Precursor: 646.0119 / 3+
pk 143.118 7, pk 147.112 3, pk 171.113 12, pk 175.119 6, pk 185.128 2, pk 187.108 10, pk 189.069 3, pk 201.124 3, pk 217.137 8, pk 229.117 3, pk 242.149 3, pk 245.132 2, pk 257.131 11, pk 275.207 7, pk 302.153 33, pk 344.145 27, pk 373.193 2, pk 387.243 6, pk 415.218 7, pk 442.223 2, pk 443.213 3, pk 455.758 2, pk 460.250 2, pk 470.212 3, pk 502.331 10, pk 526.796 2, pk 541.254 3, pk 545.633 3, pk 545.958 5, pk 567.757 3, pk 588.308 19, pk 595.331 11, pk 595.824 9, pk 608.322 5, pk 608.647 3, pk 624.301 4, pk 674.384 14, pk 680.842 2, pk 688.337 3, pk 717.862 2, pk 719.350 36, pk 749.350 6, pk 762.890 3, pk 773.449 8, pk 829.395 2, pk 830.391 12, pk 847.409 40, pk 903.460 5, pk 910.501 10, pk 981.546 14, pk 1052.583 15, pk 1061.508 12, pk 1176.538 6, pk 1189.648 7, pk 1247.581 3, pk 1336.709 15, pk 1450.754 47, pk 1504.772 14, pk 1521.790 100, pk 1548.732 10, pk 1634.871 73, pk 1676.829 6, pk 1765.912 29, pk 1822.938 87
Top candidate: LGMLANFHAAHVGDNLKK
Confidence: 0.99
Formula: C86H138N26O23S
Calculated mass: 1935.0149 Da
Precursor error: -0.5 ppm
Share of listed intensity explained: 68%
Bonds covered: 16 of 17
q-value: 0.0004
Observed mass: 1935.014 Da
Order not shown by the fragments: G13-D14
Fragment annotation: 1521.790 y14 | 1822.938 y17 | 1634.871 y15 | 1450.754 y13 | 302.153 b3 | 1765.912 y16 | 1052.583 y10 | 1336.709 y12 | 981.546 y9 | 674.384 y6 | 1504.772 y14-NH3 | 171.113 b2 | 595.331 y11²⁺ | 910.501 y8 | 1548.732 b15 | 502.331 y4 | 773.449 y7 | 217.137 int(ML-CO) | 275.207 y2 | 1189.648 y11 | 143.118 a2 | 903.460 y17-NH3²⁺ | 147.112 y1 | 470.212 int(ANFH) | 545.633 y15³⁺ | 189.069 int(GM) | 185.128 int(LA) | 373.193 int(GMLA) | 455.758 y8²⁺ | 526.796 y10²⁺ | 245.132 int(ML)

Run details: Sample: Nematostella vectensis. Digestion was done with trypsin. Acquisition instrument: Q Exactive. Peaks come from MaxQuant's processed lists, in which most multiply charged fragments are given as 1+.